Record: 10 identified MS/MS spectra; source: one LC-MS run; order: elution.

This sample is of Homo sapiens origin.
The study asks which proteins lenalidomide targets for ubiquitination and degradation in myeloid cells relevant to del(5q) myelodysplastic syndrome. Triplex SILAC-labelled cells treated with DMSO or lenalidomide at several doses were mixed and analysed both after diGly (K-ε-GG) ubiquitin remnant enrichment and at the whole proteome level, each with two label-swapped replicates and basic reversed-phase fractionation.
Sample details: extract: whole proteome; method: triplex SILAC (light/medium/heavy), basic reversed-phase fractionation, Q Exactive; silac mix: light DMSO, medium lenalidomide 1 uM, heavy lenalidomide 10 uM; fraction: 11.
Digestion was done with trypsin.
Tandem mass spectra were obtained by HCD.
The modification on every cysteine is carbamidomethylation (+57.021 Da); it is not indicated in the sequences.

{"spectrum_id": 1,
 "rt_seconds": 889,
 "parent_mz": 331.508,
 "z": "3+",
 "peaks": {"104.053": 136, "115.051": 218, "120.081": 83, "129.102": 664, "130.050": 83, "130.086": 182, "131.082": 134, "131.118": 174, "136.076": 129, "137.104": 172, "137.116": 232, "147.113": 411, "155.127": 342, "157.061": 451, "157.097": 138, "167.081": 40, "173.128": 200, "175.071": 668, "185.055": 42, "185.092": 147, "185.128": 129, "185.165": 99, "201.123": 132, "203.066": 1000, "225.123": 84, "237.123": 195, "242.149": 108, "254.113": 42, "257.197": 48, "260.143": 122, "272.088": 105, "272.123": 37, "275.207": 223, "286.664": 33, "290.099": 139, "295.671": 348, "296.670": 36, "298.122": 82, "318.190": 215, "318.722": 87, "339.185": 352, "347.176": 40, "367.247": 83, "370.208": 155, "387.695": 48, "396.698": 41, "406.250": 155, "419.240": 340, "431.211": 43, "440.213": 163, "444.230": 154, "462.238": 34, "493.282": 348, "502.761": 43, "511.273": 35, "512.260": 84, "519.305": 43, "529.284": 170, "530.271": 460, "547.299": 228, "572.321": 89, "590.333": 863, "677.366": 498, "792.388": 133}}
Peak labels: {"104.053": "imm. M", "129.102": "y1-H2O", "130.086": "y1-NH3", "147.113": "y1", "173.128": "a2", "201.123": "b2", "254.113": "internal SPS-H2O", "257.197": "y2-H2O", "272.088": "internal SDS-H2O", "272.123": "internal SPS", "275.207": "y2", "286.664": "y5-H2O(2+)", "290.099": "internal SDS", "295.671": "y5(2+)", "339.185": "y6(2+)", "347.176": "internal SMK", "387.695": "y7-H2O(2+)", "396.698": "y7(2+)", "406.250": "y3", "431.211": "y8-H2O(2+)", "440.213": "y8(2+)", "444.230": "internal PSMK", "493.282": "y4", "572.321": "y5-H2O", "590.333": "y5", "677.366": "y6", "792.388": "y7"}
Proposed peptide: LSDSPSMKK (confident, 99%)

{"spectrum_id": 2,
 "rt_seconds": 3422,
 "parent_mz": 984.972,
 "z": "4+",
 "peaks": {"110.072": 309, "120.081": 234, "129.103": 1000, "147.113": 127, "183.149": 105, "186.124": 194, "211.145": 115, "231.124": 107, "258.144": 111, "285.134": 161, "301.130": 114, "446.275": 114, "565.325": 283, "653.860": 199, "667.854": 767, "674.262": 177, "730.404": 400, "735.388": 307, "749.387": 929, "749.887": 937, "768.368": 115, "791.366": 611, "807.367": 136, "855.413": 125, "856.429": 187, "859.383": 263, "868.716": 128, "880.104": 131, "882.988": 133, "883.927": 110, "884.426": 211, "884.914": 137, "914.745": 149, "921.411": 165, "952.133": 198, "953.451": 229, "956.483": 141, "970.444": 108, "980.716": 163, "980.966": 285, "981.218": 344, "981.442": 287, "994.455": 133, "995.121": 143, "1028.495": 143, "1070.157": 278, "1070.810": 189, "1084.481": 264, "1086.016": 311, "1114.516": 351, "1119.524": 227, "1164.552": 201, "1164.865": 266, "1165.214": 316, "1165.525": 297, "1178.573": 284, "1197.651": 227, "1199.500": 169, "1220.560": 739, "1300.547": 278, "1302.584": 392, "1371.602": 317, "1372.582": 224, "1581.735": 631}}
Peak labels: {"110.072": "imm. H", "120.081": "imm. F", "129.103": "y1-H2O", "147.113": "y1", "183.149": "internal PL-CO", "186.124": "internal GK", "211.145": "internal PL", "258.144": "y2-H2O", "285.134": "internal HF", "301.130": "internal HY", "446.275": "b4", "565.325": "b5-H2O", "667.854": "b12(2+)", "730.404": "b6", "749.387": "b13(2+)", "749.887": "b13(2+) M+1", "791.366": "y14(2+)", "807.367": "y7", "855.413": "b15(2+)", "883.927": "y16(2+)", "884.426": "y16(2+) M+1", "921.411": "y8", "956.483": "b8", "980.716": "precursor-NH3(4+)", "980.966": "precursor-NH3(4+) M+1", "981.218": "precursor-NH3(4+) M+2", "994.455": "y28(3+)", "1028.495": "b19(2+)", "1084.481": "y9", "1086.016": "b20(2+)", "1114.516": "b21(2+)", "1164.552": "y32(3+)", "1178.573": "b22(2+)", "1197.651": "b11", "1199.500": "y10", "1220.560": "y23(2+)", "1300.547": "y11", "1371.602": "y12", "1581.735": "y14"}
Proposed peptide: LGFKHFPEAGIHYPDSTTGDGKPLATDYNGNCSLEK (confident, 99%)

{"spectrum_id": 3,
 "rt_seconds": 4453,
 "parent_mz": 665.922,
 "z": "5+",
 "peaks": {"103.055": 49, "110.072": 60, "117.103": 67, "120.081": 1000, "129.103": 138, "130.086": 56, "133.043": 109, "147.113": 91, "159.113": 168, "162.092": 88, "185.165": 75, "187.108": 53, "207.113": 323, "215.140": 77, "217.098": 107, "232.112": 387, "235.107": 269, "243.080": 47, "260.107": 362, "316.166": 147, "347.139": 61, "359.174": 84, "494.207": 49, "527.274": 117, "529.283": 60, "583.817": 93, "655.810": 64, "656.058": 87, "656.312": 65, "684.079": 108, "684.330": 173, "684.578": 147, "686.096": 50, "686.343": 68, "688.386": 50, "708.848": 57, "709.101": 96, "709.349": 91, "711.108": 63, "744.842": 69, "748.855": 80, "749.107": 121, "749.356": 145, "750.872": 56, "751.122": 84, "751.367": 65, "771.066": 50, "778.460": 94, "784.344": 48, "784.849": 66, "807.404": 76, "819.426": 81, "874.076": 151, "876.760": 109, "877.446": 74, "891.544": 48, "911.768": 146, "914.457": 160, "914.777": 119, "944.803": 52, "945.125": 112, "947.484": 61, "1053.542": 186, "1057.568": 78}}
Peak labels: {"110.072": "imm. H", "120.081": "imm. F", "129.103": "y1-H2O", "130.086": "y1-NH3", "133.043": "imm. C(cam)", "147.113": "y1", "207.113": "a2", "217.098": "b2-H2O", "235.107": "b2", "316.166": "b3-H2O", "347.139": "internal SVC", "359.174": "internal VCV", "494.207": "b4", "527.274": "y9(2+)", "583.817": "y10(2+)", "688.386": "y6", "819.426": "y7", "874.076": "y23(3+)", "911.768": "y24(3+)", "944.803": "y25(3+)", "1053.542": "y9"}
Proposed peptide: FSVCVLGDQQHCDEAKAVDIPHMDIEALK (fairly confident, 90%)

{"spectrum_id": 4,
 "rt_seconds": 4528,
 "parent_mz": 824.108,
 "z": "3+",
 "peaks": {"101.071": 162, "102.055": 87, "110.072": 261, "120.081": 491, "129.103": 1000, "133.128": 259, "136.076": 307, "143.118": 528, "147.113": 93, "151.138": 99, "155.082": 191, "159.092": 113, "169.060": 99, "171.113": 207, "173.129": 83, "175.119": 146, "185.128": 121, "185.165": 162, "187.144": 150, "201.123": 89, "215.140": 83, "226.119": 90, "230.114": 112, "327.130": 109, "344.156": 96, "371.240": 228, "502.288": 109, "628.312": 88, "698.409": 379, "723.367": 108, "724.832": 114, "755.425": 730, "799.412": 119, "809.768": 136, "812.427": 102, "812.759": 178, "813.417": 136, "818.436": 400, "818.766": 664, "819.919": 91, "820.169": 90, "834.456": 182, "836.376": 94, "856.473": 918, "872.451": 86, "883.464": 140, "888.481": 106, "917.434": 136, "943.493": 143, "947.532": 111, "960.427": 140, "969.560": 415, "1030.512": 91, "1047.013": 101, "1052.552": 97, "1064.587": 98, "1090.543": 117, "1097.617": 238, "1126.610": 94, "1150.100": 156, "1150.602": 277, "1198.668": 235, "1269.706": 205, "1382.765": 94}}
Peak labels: {"101.071": "imm. Q", "102.055": "imm. E", "175.119": "y1", "327.130": "b3-NH3", "344.156": "b3", "371.240": "y3", "502.288": "y4", "628.312": "b12-NH3(2+)", "698.409": "y6", "755.425": "y7", "799.412": "b15-NH3(2+)", "818.436": "precursor-NH3(3+)", "818.766": "precursor-NH3(3+) M+1", "856.473": "y8", "960.427": "b9", "969.560": "y9", "1090.543": "b21-NH3(2+)", "1097.617": "y10", "1150.100": "y22(2+)", "1150.602": "y22(2+) M+1", "1198.668": "y11", "1269.706": "y12", "1382.765": "y13"}
Proposed peptide: (+43.01)-KGDSSAEELKLATQLTGPVMPVR (confident, 99%)

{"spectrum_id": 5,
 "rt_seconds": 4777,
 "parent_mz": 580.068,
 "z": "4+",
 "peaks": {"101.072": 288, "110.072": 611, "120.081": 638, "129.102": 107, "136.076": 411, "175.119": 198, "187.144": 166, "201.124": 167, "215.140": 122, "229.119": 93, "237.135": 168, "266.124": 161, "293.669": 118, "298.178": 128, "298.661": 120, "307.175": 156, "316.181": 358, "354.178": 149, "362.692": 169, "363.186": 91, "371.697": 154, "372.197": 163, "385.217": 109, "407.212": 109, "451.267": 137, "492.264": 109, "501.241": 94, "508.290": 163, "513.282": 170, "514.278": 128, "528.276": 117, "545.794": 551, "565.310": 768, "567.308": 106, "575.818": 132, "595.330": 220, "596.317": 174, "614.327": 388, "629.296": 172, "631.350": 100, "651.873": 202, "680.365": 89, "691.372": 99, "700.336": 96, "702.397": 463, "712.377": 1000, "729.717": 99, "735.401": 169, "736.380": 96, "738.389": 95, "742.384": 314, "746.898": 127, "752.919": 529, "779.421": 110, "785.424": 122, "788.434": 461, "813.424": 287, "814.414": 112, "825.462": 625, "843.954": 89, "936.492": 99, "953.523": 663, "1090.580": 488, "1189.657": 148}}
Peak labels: {"101.072": "imm. Q", "110.072": "imm. H", "120.081": "imm. F", "136.076": "imm. Y", "175.119": "y1", "187.144": "internal TL-CO", "201.124": "a2", "215.140": "internal TL", "229.119": "b2", "237.135": "internal VH", "266.124": "internal HQ", "298.661": "b5-H2O(2+)", "362.692": "b6-H2O(2+)", "363.186": "b6-NH3(2+)", "371.697": "b6(2+)", "385.217": "b3", "407.212": "b7(2+)", "451.267": "y3", "501.241": "internal DRQT", "508.290": "y4", "513.282": "b4", "514.278": "internal RQTQ", "545.794": "y9(2+)", "565.310": "y5", "595.330": "y10(2+)", "596.317": "b5-H2O", "614.327": "b5", "651.873": "y11(2+)", "702.397": "y12(2+)", "712.377": "y6", "735.401": "y19(3+)", "738.389": "b13-NH3(2+)", "742.384": "b6", "746.898": "b13(2+)", "752.919": "y13(2+)", "785.424": "a7", "788.434": "y14(2+)", "813.424": "b7", "825.462": "y7", "843.954": "y15-NH3(2+)", "936.492": "y8-NH3", "953.523": "y8", "1090.580": "y9", "1189.657": "y10"}
Proposed peptide: LDRQTQATTLVHQIFGGYLR (confident, 99%)

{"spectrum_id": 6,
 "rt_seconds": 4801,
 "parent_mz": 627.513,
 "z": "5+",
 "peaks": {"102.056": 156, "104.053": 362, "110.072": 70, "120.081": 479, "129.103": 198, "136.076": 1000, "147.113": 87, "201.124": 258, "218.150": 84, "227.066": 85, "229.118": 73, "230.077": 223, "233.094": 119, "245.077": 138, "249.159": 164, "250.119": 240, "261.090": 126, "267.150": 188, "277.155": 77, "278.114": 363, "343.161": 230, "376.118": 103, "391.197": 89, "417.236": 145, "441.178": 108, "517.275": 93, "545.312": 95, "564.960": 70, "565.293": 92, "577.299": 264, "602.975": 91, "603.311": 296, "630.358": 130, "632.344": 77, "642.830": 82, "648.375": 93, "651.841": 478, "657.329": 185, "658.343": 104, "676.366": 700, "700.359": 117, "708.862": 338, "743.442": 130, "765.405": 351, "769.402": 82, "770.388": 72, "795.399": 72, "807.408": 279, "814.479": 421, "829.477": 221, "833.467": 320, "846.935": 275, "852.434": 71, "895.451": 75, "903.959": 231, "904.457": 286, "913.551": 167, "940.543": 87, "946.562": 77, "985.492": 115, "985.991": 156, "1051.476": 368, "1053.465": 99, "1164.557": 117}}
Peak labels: {"102.056": "imm. E", "104.053": "imm. M", "110.072": "imm. H", "120.081": "imm. F", "129.103": "y1-H2O", "136.076": "imm. Y", "147.113": "y1", "201.124": "y2-NH3", "218.150": "y2", "227.066": "internal ED-H2O", "229.118": "internal DL", "233.094": "internal ME-CO", "245.077": "internal ED", "249.159": "internal LY-CO", "250.119": "internal YN-CO", "261.090": "internal ME", "277.155": "internal LY", "278.114": "internal YN", "376.118": "internal MED", "391.197": "internal LYN", "441.178": "internal YNY", "545.312": "y5", "564.960": "y15(3+)", "565.293": "y15(3+) M+1", "577.299": "b5", "602.975": "y16(3+)", "603.311": "y11(2+)", "632.344": "y6", "642.830": "y12-H2O(2+)", "648.375": "a6", "651.841": "y12(2+)", "657.329": "y17(3+)", "676.366": "b6", "708.862": "y13(2+)", "765.405": "y14(2+)", "769.402": "y7", "807.408": "b7", "846.935": "y15(2+)", "895.451": "y16-NH3(2+)", "903.959": "y16(2+)", "904.457": "y16(2+) M+1", "985.492": "y17(2+)", "985.991": "y17(2+) M+1", "1051.476": "b9", "1164.557": "b10"}
Proposed peptide: KVFSDVMEDLYNYINPHNGKHSPMVAK (confident, 99%)

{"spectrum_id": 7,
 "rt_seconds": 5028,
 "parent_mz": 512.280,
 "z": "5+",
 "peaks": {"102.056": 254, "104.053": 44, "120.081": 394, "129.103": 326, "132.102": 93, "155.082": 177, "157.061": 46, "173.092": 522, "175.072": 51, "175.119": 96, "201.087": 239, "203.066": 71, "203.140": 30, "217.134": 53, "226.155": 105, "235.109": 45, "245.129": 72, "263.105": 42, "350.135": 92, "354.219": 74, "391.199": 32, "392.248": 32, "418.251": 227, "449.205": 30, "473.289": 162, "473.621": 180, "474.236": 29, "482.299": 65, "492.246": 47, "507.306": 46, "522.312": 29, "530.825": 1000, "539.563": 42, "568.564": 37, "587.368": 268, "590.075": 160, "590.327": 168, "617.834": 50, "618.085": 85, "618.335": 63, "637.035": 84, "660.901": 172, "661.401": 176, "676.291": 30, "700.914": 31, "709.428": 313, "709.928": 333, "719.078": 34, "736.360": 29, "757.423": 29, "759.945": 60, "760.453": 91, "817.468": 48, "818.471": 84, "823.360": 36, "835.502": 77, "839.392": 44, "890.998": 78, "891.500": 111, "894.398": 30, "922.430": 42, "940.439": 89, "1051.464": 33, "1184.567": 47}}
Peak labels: {"102.056": "imm. E", "120.081": "imm. F", "173.092": "a2", "175.072": "internal SD-CO", "175.119": "y1", "201.087": "b2", "203.066": "internal SD", "217.134": "internal PF-CO", "226.155": "internal PK", "235.109": "internal DF-CO", "245.129": "internal PF", "263.105": "internal DF", "350.135": "internal SDF", "354.219": "y8(3+)", "391.199": "internal KFD", "418.251": "y6(2+)", "449.205": "internal SDFV", "473.289": "y11(3+)", "473.621": "y11(3+) M+1", "482.299": "y7(2+)", "492.246": "internal KFDT", "522.312": "y8-NH3(2+)", "530.825": "y8(2+)", "587.368": "y9(2+)", "637.035": "y15(3+)", "660.901": "y10(2+)", "661.401": "y10(2+) M+1", "700.914": "y11-NH3(2+)", "709.428": "y11(2+)", "709.928": "y11(2+) M+1", "719.078": "y17(3+)", "757.423": "y18(3+)", "759.945": "y12(2+)", "760.453": "y12(2+) M+1", "817.468": "y13(2+)", "818.471": "y6-NH3", "835.502": "y6", "890.998": "y14(2+)", "891.500": "y14(2+) M+1"}
Proposed peptide: AESDFVKFDTPFLPKPLFFRR (confident, 99%)

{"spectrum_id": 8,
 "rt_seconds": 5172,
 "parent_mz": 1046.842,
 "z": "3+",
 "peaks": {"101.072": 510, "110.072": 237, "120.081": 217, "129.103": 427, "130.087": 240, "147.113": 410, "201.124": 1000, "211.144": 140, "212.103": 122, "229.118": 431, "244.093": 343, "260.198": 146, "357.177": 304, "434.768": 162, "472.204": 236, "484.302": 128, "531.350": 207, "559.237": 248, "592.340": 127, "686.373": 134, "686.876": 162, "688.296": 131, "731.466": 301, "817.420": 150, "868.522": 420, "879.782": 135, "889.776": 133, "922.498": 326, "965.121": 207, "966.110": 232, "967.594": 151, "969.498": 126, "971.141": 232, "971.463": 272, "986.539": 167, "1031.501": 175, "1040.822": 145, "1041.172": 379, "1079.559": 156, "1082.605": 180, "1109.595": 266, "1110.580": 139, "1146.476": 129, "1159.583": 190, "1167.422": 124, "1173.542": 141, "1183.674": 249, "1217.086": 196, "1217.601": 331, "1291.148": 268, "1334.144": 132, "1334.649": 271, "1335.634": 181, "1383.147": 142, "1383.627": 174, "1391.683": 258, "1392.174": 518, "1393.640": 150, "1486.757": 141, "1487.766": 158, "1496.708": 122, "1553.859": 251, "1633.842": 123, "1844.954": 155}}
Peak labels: {"101.072": "imm. Q", "110.072": "imm. H", "120.081": "imm. F", "129.103": "y1-H2O", "130.087": "y1-NH3", "147.113": "y1", "201.124": "a2", "211.144": "internal PL", "229.118": "b2", "244.093": "internal QD", "260.198": "y2", "357.177": "b3", "434.768": "y8(2+)", "472.204": "b4", "484.302": "y9(2+)", "531.350": "y5", "559.237": "b5", "592.340": "y11(2+)", "686.373": "y13(2+)", "686.876": "y13(2+) M+1", "688.296": "b6-H2O", "731.466": "y7", "817.420": "y15(2+)", "868.522": "y8", "922.498": "y17(2+)", "967.594": "y9", "986.539": "y18(2+)", "1040.822": "precursor-H2O(3+)", "1041.172": "precursor-NH3(3+)", "1079.559": "y20(2+)", "1082.605": "y10", "1159.583": "y21(2+)", "1167.422": "b10", "1183.674": "y11", "1217.086": "y22(2+)", "1334.144": "y24(2+)", "1334.649": "y24(2+) M+1", "1383.147": "y25-NH3(2+)", "1383.627": "b25(2+)", "1391.683": "y25(2+)", "1392.174": "y25(2+) M+1", "1486.757": "y14", "1487.766": "y14 M+1", "1496.708": "b27(2+)", "1633.842": "y15"}
Proposed peptide: DLQDSFDCGEKPLFDSTTDVHTVASLLK (confident, 99%)

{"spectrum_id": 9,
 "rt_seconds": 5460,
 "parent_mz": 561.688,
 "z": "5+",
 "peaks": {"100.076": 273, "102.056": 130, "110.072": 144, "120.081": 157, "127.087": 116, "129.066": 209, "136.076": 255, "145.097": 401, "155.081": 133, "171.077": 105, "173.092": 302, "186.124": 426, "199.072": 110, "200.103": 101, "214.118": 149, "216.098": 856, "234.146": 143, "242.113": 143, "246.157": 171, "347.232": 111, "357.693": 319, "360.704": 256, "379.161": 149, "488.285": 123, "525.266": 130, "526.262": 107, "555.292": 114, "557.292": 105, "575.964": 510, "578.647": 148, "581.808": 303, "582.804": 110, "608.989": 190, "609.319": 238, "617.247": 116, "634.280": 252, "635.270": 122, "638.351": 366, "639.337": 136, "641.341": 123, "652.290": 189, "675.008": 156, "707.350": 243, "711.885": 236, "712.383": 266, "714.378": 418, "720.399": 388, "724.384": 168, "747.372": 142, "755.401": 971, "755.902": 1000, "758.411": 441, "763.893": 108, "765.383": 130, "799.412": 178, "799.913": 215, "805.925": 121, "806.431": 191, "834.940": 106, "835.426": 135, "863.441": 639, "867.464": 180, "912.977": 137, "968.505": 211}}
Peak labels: {"110.072": "imm. H", "120.081": "imm. F", "136.076": "imm. Y", "199.072": "b2-NH3", "200.103": "internal GAA", "216.098": "b2", "234.146": "y2", "347.232": "y3", "379.161": "b3", "575.964": "y16(3+)", "608.989": "y17(3+)", "609.319": "y17(3+) M+1", "634.280": "b6-H2O", "635.270": "b6-NH3", "652.290": "b6", "707.350": "y12(2+)", "747.372": "b7-H2O", "763.893": "y13(2+)", "765.383": "b7", "799.412": "y14(2+)", "799.913": "y14(2+) M+1", "834.940": "y15(2+)", "863.441": "y16(2+)", "912.977": "y17(2+)"}
Proposed peptide: TNYSSVLTNVGAALHGFHDVMKDISK (fairly confident, 90%)

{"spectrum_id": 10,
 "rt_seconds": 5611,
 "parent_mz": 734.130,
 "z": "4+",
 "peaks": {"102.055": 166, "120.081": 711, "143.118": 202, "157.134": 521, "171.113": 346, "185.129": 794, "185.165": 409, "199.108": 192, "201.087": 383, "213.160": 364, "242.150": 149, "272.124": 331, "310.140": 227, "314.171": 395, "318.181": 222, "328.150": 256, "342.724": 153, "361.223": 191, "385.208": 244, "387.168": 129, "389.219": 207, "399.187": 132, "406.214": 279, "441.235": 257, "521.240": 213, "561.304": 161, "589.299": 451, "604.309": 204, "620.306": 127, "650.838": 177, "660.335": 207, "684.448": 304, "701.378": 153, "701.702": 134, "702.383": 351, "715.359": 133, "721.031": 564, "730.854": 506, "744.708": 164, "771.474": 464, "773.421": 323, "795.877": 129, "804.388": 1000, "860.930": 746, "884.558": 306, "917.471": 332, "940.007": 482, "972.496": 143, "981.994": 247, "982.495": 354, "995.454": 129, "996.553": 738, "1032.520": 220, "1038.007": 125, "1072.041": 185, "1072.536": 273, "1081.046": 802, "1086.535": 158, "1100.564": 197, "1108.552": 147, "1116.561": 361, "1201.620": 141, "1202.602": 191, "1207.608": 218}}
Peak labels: {"102.055": "imm. E", "120.081": "imm. F", "143.118": "internal GI-CO", "157.134": "a2", "171.113": "internal GI", "185.129": "b2", "199.108": "internal PT", "201.087": "internal AE", "242.150": "internal GIA", "272.124": "internal AEA", "310.140": "internal PTE-H2O", "314.171": "b3", "318.181": "internal FGI", "328.150": "internal PTE", "385.208": "b4", "389.219": "internal AFGI", "399.187": "internal APTE", "406.214": "y3", "441.235": "internal PTEI", "521.240": "y4", "561.304": "a6", "589.299": "b6", "620.306": "y5", "650.838": "y11(2+)", "702.383": "b7", "721.031": "y18(3+)", "730.854": "y12(2+)", "744.708": "y19(3+)", "773.421": "b8", "795.877": "y13-NH3(2+)", "804.388": "y13(2+)", "860.930": "y14(2+)", "917.471": "y15(2+)", "972.496": "y8", "981.994": "y16(2+)", "982.495": "y16(2+) M+1", "1032.520": "y17(2+)", "1072.041": "y18-H2O(2+)", "1072.536": "y18-NH3(2+)", "1081.046": "y18(2+)", "1086.535": "y9", "1100.564": "b11", "1116.561": "y19(2+)", "1201.620": "y21(2+)"}
Proposed peptide: IAEAFGIAPTEILFCTLNSHKVDMQK (confident, 99%)